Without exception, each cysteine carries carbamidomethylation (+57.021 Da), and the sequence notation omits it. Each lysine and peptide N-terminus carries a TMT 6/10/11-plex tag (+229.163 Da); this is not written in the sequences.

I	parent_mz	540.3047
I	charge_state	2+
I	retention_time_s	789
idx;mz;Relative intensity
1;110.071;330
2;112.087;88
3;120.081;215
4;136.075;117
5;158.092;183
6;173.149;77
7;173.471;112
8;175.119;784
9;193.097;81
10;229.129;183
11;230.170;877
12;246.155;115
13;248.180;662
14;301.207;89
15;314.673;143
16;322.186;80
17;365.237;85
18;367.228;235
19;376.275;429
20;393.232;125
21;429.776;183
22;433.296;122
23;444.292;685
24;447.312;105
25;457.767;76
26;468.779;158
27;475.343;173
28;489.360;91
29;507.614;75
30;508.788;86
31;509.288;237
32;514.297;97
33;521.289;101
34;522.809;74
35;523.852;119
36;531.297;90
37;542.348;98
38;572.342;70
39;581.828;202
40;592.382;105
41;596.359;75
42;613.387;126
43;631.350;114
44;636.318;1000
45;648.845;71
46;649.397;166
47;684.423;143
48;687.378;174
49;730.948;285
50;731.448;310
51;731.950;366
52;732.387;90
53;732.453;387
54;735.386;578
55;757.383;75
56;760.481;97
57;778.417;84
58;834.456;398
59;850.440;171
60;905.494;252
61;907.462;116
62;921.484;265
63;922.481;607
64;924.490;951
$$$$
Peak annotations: y1 +R 175.12, y2 +A 246.16, y4 +VV 444.29, y6 +QD 687.38, b1 +Y 393.23, b2 +Q 521.29, b3 +D 636.32, b4 +V 735.39, b5 +V 834.46, b6 +A 905.49, y1-NH3 158.09, y2-NH3 229.13, a1 365.24, precursor-H2O²⁺ 531.30, imm(R-NH3) 112.09, imm(Y) 136.08, whole tag 230.17
Interpretation: YQDVVAR
Match confidence: confident
Close rivals: none in contention
PTMs: only the fixed ones
Molecular formula: C45[13C]4H79N12[15N]O14
Precursor mass error: -2.4 ppm
Cleavages seen: 6 of 6
Organism: Chaetomium thermophilum

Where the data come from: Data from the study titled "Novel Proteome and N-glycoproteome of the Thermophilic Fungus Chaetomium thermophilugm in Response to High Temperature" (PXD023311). The sample was prepared from Thermochaetoides thermophila. Protease: trypsin. The instrument was Q Exactive Plus, and the fragmentation method was HCD.